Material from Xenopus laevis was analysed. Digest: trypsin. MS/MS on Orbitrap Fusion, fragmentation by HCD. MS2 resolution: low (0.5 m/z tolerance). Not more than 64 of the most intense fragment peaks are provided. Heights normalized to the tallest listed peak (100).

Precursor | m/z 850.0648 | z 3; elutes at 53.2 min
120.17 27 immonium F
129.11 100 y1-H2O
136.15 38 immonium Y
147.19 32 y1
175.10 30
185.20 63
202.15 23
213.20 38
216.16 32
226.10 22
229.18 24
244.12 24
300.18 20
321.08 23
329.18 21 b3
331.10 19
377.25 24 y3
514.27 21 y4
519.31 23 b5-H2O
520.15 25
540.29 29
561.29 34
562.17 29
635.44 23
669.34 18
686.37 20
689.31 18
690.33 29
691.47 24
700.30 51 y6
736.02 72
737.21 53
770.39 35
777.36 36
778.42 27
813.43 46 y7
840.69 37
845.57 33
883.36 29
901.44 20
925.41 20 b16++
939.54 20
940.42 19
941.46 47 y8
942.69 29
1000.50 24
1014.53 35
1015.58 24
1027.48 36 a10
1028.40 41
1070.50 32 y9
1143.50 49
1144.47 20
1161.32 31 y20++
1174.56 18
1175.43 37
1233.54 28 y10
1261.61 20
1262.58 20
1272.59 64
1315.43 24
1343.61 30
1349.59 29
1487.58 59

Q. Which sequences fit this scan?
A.
- LNTAHGDMQSFLYEQIGEHETK (prob. 99%)

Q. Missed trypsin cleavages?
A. Count: 0.

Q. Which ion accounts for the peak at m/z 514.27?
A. The ion observed at m/z 514.27 is y4. It represents the last 4 residues (HETK), charge 1+.

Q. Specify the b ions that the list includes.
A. b3 and b16.

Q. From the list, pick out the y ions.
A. y1, y3, y4, y6, y7, y8, y9, y10 and y20.